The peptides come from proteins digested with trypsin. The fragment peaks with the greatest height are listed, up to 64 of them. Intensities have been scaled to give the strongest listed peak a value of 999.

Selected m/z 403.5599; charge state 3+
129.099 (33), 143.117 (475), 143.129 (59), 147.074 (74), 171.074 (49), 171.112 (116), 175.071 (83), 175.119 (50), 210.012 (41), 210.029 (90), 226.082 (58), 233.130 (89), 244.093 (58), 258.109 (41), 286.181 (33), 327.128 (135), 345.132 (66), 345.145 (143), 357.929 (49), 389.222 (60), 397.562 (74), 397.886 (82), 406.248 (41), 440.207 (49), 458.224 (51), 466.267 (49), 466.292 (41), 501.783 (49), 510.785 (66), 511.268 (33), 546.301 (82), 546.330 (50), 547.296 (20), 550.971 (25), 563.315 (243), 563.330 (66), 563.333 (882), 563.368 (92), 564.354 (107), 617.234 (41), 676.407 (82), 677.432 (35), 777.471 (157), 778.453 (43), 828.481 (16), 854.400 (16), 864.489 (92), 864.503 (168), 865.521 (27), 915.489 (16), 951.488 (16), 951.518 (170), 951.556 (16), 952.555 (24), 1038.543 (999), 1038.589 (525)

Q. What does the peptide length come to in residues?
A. The peptide has 11 residues.

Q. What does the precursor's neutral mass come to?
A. That works out to 1207.658 Da: (m/z − 1.00728) × 3.

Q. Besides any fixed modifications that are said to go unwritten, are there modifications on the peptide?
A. Negative.

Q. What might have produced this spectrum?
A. GISSSTIPYKR
Chance of being right: 99%
Next best: none in contention

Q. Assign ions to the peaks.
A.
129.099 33 unassigned
143.117 475 a2
143.129 59 unassigned
147.074 74 internal SS-CO
171.074 49 unassigned
171.112 116 b2
175.071 83 internal SS
175.119 50 y1
210.012 41 unassigned
210.029 90 unassigned
226.082 58 unassigned
233.130 89 unassigned
244.093 58 unassigned
258.109 41 unassigned
286.181 33 unassigned
327.128 135 unassigned
345.132 66 unassigned
345.145 143 unassigned
357.929 49 unassigned
389.222 60 unassigned
397.562 74 precursor-H2O^3
397.886 82 precursor-NH3^3
406.248 41 unassigned
440.207 49 unassigned
458.224 51 unassigned
466.267 49 unassigned
466.292 41 unassigned
501.783 49 unassigned
510.785 66 y9-H2O^2
511.268 33 y9-NH3^2
546.301 82 y4-NH3
546.330 50 unassigned
547.296 20 unassigned
550.971 25 unassigned
563.315 243 unassigned
563.330 66 y4
563.333 882 unassigned
563.368 92 unassigned
564.354 107 unassigned
617.234 41 unassigned
676.407 82 y5
677.432 35 unassigned
777.471 157 y6
778.453 43 unassigned
828.481 16 unassigned
854.400 16 unassigned
864.489 92 y7
864.503 168 unassigned
865.521 27 unassigned
915.489 16 unassigned
951.488 16 unassigned
951.518 170 y8
951.556 16 unassigned
952.555 24 unassigned
1038.543 999 y9
1038.589 525 unassigned

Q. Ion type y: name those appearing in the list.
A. y1, y4, y5, y6, y7, y8 and y9.

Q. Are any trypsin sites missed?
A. 1 left uncut: after K10.

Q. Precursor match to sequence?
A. The mass error is +1.5 ppm, as the calculated m/z is 403.5593.

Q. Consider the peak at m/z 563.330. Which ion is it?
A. The m/z 563.330 peak is y4, meaning the last 4 residues (PYKR), charge 1+.